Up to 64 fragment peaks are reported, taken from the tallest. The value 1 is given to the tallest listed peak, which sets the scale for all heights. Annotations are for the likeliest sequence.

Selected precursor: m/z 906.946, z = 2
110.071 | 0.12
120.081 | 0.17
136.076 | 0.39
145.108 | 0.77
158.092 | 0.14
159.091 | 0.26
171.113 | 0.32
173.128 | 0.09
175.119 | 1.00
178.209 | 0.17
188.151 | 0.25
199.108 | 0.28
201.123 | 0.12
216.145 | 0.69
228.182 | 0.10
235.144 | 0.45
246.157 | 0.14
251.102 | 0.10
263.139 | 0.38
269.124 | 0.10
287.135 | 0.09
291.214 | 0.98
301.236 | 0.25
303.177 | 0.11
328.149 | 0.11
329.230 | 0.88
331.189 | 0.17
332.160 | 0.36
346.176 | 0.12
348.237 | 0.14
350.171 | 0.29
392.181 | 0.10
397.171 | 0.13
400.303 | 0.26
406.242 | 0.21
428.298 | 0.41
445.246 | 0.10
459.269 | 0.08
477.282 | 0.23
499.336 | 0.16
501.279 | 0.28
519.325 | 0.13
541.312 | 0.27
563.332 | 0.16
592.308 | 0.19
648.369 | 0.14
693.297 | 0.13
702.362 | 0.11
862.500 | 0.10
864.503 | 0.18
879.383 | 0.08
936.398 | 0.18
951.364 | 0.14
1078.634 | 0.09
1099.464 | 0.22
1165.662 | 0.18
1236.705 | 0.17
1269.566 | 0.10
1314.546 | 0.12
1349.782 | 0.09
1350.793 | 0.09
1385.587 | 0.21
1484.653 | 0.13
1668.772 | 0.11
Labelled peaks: 175.12 y1, 693.30 y6, 879.38 y7, 936.40 y8, 1099.46 y9, 1314.55 y11, 1385.59 y12, 1484.65 y13, 216.15 b1, 329.23 b2, 428.30 b3, 499.34 b4, 158.09 y1-NH3, 287.14 y2-NH3, 188.15 a1, 301.24 a2, 400.30 a3, 136.08 Imm-Y, 159.09 Imm-W, 145.11 intact tag
Proposed sequence: (itraq4)-ALVASQYGWSGNMER [confident]
Modifications: an iTRAQ 4-plex tag on the N-terminus | Formula: C76[13C]3H121N22[15N]O24S | Theoretical neutral mass: 1811.8747 Da | Bond coverage: 9 of 14 | Protein: Endoplasmin (Hsp90b1, P08113) | Position in protein: 646-660 | Taxon: Mus musculus | Precursor neutral mass: 1811.877 Da | Termini: one end was not made by the enzyme | Order not fixed by the main ion series: S5-Q6, S10-E14

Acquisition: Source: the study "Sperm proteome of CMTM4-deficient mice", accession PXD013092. This one is from Mus musculus. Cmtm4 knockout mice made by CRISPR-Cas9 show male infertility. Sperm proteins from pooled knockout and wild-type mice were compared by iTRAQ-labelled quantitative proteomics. Conditions of this sample: material: sperm; itraq mix: Cmtm4 knockout and wild type. The enzyme used for digestion was trypsin. Analysis was carried out on Q Exactive.